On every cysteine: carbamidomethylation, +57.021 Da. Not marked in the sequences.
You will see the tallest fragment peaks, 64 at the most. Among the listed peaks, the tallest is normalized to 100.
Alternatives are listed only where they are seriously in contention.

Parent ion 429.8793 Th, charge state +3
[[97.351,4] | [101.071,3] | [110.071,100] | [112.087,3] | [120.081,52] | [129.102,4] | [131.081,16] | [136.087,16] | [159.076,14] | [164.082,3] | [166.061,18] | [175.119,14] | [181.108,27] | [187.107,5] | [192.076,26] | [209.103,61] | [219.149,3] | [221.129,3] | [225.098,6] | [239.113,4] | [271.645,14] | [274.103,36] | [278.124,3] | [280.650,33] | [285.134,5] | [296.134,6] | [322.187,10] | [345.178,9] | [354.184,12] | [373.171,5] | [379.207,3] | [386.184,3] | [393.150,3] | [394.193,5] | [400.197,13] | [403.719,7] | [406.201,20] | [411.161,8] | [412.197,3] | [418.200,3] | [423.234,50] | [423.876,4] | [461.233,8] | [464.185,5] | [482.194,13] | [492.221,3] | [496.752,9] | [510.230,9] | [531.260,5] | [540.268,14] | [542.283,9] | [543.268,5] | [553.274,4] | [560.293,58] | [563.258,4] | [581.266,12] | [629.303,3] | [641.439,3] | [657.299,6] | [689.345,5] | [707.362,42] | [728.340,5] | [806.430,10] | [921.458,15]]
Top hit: AHSADVFHTFR - high, 99%
PTMs: none; Elemental formula: C58H82N18O16; Theoretical neutral mass: 1286.6156 Da; Precursor mass error: +0.4 ppm; Explained intensity: 84%; Cleavages seen: 10 of 10; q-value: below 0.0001; Protein's organism: Canis lupus; Neutral mass: 1286.616 Da; Residues whose order the peaks leave open: none
Fragment ions: y1 = 175.119; y2 = 322.187; y3 = 423.234; y4 = 560.293; y4++ = 280.650; y5 = 707.362; y5++ = 354.184; y6 = 806.430; y6++ = 403.719; y7 = 921.458; y7++ = 461.233; y8++ = 496.752; y9++ = 540.268; y10+++ = 406.201; b2 = 209.103; b3 = 296.134; b5 = 482.194; b6 = 581.266; b7 = 728.340; y4-H2O = 542.283; y4-NH3 = 543.268; y4-H2O++ = 271.645; y5-H2O = 689.345; y5-H2O++ = 345.178; y9-H2O++ = 531.260; b3-H2O = 278.124; b5-H2O = 464.185; b6-H2O = 563.258; a2 = 181.108; a6 = 553.274; precursor-H2O+++ = 423.876; SA-CO internal = 131.081; SA internal = 159.076; HS internal = 225.098; HT internal = 239.113; SAD internal = 274.103; FH internal = 285.134; SADV internal = 373.171; FHT internal = 386.184; HSAD internal = 411.161; H immonium = 110.071; R-NH3 immonium = 112.087; F immonium = 120.081

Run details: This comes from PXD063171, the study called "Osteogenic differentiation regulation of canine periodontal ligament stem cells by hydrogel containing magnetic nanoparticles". The sample originates from Canis lupus lupus. Sample details: material: periodontal ligament stem cells. Enzyme used for proteolysis: trypsin. Acquisition instrument: Q Exactive.